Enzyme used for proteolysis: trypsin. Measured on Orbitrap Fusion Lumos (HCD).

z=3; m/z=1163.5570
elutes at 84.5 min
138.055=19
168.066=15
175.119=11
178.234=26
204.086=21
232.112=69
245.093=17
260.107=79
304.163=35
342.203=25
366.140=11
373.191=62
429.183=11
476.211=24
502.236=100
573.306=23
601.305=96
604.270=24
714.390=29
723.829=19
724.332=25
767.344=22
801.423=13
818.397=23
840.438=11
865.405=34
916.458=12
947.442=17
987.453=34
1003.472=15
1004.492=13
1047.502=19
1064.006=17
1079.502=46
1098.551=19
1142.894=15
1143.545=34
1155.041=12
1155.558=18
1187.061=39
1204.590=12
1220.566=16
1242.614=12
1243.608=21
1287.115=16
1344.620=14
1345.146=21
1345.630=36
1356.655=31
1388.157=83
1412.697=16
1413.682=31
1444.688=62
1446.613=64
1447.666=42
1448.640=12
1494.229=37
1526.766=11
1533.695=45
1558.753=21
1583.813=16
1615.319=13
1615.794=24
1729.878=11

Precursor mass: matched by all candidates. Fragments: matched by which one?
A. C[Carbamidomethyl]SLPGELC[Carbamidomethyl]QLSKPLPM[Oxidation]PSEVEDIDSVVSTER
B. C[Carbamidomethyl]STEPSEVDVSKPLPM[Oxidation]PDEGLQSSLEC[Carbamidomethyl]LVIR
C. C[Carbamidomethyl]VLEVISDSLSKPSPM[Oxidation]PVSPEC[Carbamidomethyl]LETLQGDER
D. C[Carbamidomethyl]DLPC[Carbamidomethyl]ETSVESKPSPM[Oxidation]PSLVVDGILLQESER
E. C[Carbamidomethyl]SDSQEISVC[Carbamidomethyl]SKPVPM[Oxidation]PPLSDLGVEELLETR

C fits best.

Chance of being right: 99%
What each peak is: y1 at 175.12, a2 at 232.11, b2 at 260.11, y2 at 304.16, internal VLE at 342.20, b3 at 373.19, internal PSPM[Oxidation] at 429.18, y4 at 476.21, b4 at 502.24, a5 at 573.31, b5 at 601.31, y5 at 604.27, b6 at 714.39, y12++ at 723.83, y12++ M+1 at 724.33, y13++ at 767.34, b7 at 801.42, y7 at 818.40, y15++ at 865.41, b8 at 916.46, y8 at 947.44, y17++ at 987.45, b9 at 1003.47, y19-CH4SO++ at 1047.50, y19++ at 1079.50, b10-H2O at 1098.55, y20++ at 1143.55, y21++ at 1187.06, y10 at 1220.57, y22++ at 1243.61, y23++ at 1287.12, y24++ at 1344.62, y25++ at 1388.16, y26-CH4SO++ at 1412.70, y26++ at 1444.69, y27++ at 1494.23, b28-H2O++ at 1526.77, y13 at 1533.70, y28++ at 1558.75